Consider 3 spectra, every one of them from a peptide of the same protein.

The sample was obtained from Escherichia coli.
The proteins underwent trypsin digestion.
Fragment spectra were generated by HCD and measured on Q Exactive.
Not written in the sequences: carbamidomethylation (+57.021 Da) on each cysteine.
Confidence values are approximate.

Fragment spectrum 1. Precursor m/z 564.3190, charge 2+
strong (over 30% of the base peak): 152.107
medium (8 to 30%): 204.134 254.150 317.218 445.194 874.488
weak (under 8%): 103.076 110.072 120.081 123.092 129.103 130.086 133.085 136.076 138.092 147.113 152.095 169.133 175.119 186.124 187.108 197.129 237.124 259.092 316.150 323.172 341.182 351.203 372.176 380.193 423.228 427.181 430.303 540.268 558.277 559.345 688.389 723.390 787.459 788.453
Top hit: GK(cr)SVEEILGK (confident)
Fragment ions: y8 874.488; b2 254.150; y3 317.218; y2 204.134; internal-SVEE 445.194; b2-NH3 237.124; y1-H2O 129.103; b3 341.182; y7 787.459; y6 688.389; y1 147.113; y4 430.303; y2-H2O 186.124; internal-EEI 372.176; y2-NH3 187.108; y1-NH3 130.086; b3-H2O 323.172; b4-NH3 423.228; internal-SVE 316.150; y5 559.345

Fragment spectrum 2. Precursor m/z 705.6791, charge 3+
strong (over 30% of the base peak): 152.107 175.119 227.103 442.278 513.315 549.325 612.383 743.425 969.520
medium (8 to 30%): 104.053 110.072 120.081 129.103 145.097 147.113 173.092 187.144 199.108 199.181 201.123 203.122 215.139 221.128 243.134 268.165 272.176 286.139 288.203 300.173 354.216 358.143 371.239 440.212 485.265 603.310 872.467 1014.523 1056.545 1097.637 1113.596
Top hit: ATIDGLENMNSPEMVAAK(cr)R (confident)
Fragment ions: y4 513.315; y8 969.520; y6 743.425; y5 612.383; internal-PE 227.103; y1 175.119; y3 442.278; y7 872.467; immonium M 104.053; internal-TI 215.139; b2 173.092; y8++ 485.265; internal-PE-CO 199.108; internal-LE 243.134; b3-H2O 268.165; a2 145.097; y9 1056.545; internal-PEM 358.143; internal-IDG 286.139; y2 371.239; y2-NH3 354.216; internal-TI-CO 187.144; b5-H2O 440.212

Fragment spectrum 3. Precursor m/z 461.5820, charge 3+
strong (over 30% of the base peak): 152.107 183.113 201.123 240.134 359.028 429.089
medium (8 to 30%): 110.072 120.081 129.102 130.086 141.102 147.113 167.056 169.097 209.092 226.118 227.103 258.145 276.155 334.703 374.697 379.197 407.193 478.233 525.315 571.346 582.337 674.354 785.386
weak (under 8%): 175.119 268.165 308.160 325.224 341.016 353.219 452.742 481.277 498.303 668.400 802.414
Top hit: EVPAAIQK(cr)AMEK (confident)
Fragment ions: a2 201.123; internal-PAA 240.134; y4 478.233; y1-H2O 129.102; y1 147.113; y1-NH3 130.086; b4-H2O 379.197; y5 674.354; y3 407.193; y2-H2O 258.145; y2 276.155; y6-NH3 785.386; internal-VPA 268.165; internal-PAAI 353.219; internal-PAAIQ 481.277; y6 802.414; b3-H2O 308.160

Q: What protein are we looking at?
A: Small ribosomal subunit protein uS5 (rpsE, P0A7W3).

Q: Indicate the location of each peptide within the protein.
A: EVPAAIQKAMEK (55-66), ATIDGLENMNSPEMVAAKR (139-157), GKSVEEILGK (158-167).

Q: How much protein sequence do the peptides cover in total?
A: Residue count: 41 covered of 167 total (25%).